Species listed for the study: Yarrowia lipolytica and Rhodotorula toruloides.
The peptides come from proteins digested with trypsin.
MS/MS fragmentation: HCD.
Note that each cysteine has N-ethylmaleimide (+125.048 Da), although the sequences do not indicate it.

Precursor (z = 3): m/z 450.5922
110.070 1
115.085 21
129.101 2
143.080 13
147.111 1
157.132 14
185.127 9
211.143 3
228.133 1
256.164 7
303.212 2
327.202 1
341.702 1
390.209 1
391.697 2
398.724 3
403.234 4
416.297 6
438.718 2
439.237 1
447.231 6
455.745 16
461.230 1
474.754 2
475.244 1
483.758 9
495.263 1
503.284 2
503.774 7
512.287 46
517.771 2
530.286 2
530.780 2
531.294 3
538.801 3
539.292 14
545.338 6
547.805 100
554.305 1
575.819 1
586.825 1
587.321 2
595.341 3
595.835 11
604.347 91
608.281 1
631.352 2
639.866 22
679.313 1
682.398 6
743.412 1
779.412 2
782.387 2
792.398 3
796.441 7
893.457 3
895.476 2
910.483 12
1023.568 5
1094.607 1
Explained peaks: y1 = 147.111; y2 = 303.212; y3 = 416.297; y4 = 545.338; y5 = 682.398; y5 2+ = 341.702; y6 = 796.441; y6 2+ = 398.724; y7 = 910.483; y7 2+ = 455.745; y8 = 1023.568; y8 2+ = 512.287; y9 = 1094.607; y9 2+ = 547.805; y10 2+ = 604.347; y10 3+ = 403.234; y11 2+ = 639.866; b2 = 143.080; b3 = 256.164; b4 = 327.202; y1-H2O = 129.101; y6-NH3 = 779.412; y6-NH3 2+ = 390.209; y7-NH3 = 893.457; y7-NH3 2+ = 447.231; y8-H2O 2+ = 503.284; y8-NH3 2+ = 503.774; y9-H2O 2+ = 538.801; y9-NH3 2+ = 539.292; y10-H2O 2+ = 595.341; y10-NH3 2+ = 595.835; y11-NH3 2+ = 631.352; a2 = 115.085; internal AL-CO = 157.132; internal AL = 185.127; internal LN = 228.133; imm(H) = 110.070
Best candidate: AALALNNHELRK
Conf.: very high, 99%
Could also be: -
Modifications: none
Formula: C58H100N20O17
Calculated monoisotopic mass: 1348.7575 Da
Precursor mass error: -2.0 ppm
Share of listed intensity explained: 90%
Bonds covered: 11 of 11
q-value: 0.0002
Neutral mass: 1348.755 Da